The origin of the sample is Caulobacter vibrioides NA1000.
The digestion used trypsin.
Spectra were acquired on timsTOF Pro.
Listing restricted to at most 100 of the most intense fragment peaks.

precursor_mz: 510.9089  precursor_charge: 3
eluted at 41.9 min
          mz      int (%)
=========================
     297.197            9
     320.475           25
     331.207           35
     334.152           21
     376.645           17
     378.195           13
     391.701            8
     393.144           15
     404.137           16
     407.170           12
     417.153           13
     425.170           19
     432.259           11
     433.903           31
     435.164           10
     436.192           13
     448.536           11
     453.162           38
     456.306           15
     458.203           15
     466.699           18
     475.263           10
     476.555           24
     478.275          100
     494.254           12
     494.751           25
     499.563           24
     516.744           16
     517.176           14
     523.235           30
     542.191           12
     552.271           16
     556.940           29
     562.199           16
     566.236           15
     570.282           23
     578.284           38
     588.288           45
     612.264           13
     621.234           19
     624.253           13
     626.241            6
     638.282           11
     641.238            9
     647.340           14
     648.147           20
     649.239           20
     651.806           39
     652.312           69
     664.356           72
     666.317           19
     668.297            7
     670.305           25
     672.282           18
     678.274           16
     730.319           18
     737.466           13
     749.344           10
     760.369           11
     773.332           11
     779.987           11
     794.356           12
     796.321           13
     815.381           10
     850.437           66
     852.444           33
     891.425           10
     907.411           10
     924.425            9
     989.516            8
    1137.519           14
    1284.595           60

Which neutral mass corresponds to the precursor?
First m/z − 1.00728, then × 3: 1529.705 Da.

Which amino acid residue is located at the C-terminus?
Residue: arginine (R).

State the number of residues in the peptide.
Length: 12 residues.

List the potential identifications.
* DLEADHWWFVGR, secure

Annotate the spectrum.
331.207: y3 +VGR
478.275: y4 +F
664.356: y5 +W
850.437: y6 +W
494.254: y7^2 +H
651.806: y10^2 +EAD
647.340: y5-NH3
578.284: y9-H2O^2
1284.595: y10-H2O

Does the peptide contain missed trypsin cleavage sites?
The peptide contains none.

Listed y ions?
y3, y4, y5, y6, y7 and y10.

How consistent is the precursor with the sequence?
Theory gives m/z 510.9090; the error is then -0.2 ppm.